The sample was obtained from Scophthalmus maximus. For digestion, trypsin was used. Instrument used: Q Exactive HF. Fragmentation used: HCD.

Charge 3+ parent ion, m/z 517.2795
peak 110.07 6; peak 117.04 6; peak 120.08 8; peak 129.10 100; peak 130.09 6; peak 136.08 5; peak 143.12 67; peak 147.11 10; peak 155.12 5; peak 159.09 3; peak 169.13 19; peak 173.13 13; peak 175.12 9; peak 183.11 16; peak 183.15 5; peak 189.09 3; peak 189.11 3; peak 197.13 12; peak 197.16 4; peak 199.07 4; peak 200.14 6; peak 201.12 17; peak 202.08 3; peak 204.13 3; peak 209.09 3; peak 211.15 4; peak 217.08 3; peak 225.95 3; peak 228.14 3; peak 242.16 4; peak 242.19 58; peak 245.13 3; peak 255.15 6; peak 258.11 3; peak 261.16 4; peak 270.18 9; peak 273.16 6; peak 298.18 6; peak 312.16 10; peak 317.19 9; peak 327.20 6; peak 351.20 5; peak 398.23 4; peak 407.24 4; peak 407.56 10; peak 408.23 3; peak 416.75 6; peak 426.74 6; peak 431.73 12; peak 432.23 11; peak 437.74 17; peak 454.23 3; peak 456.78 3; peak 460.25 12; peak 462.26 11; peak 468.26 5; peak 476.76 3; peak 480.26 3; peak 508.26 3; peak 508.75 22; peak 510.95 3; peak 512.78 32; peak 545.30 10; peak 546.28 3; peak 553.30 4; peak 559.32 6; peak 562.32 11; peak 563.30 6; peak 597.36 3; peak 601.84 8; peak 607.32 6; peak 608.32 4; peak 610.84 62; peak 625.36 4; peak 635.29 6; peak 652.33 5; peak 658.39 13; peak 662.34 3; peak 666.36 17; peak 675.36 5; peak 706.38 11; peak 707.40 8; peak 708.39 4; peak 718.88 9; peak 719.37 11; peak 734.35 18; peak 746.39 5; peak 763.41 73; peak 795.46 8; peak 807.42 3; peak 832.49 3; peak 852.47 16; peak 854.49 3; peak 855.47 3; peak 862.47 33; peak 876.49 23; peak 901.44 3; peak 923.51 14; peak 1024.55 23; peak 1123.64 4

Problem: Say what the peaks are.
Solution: 110.07 imm H; 173.13 a2; 175.12 y1; 183.11 b2-H2O; 201.12 b2; 258.11 int N(deam)AA; 298.18 int PVT; 312.16 b3-H2O; 317.19 y3; 398.23 y7++; 407.56 y12+++; 426.74 y8++; 462.26 y9++; 512.78 y10++; 545.30 y5; 553.30 y11-H2O++; 562.32 y11++; 601.84 y12-H2O++; 608.32 b12-H2O++; 610.84 y12++; 658.39 y6; 666.36 y13-H2O++; 675.36 y13++; 718.88 y14++; 795.46 y7; 852.47 y8; 923.51 y9; 1024.55 y10; 1123.64 y11

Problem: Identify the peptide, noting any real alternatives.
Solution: {"LSEPVTAGHLIN(deam)AAR": "highly likely"}